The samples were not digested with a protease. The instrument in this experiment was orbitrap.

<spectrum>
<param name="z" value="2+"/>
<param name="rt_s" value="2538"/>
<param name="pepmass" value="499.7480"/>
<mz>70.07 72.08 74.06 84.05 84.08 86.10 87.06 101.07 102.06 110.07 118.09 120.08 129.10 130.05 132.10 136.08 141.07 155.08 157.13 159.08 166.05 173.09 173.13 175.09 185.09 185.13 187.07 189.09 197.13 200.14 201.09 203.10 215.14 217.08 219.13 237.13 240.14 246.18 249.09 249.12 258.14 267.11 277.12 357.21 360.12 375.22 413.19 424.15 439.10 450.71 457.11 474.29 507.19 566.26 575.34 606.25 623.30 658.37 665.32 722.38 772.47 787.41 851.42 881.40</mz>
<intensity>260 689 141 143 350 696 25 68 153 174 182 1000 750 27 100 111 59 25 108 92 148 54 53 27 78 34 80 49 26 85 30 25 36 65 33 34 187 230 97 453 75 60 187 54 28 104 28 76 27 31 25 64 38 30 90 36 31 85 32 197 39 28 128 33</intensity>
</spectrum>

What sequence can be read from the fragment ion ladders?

The neutral mass of the precursor (m/z 499.7480, 2+) is 997.481 Da.

Start at 19.018 (water plus a proton) and follow the y series from the C-terminus:
y1 118.09: +99.07 = V
y2 246.18: +128.09 = K
y3 375.22: +129.04 = E
y4 474.29: +99.07 = V
y5 575.34: +101.05 = T
y6 722.38: +147.04 = M(+15.99)
y7 851.42: +129.04 = E
Between the last y ion and the whole peptide (MH+): 147.07 = F

We read the b series from the N-terminus, starting from a proton (1.007):
b2 277.12: +276.11 = a gap (could be E + F, in either order)
b3 424.15: +147.03 = M(+15.99)
b? 881.40: +457.25 = residues left unassigned
How far from the last b ion to MH+ minus water? 99.08 = V

FEM[Oxidation]TVEKV, calculated mass 997.479 Da, is the peptide that was matched.

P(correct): 0.99
Annotation: 120.08 is imm. F | 72.08 is imm. V | 249.12 is a2 | 84.08 is imm. K-NH3 | 246.18 is y2 | 722.38 is y6 | 240.14 is internal EK-H2O | 277.12 is b2 | 118.09 is y1 | 102.06 is imm. E | 84.05 is imm. E-H2O | 74.06 is imm. T | 851.42 is y7 | 375.22 is y3 | 249.09 is internal M[Oxidation]T | 575.34 is y5 | 658.37 is y6-CH4SO | 424.15 is b3 | 258.14 is internal EK | 474.29 is y4 | 357.21 is y3-H2O | 507.19 is b4-H2O | 606.25 is b5-H2O | 881.40 is b7 | 787.41 is y7-CH4SO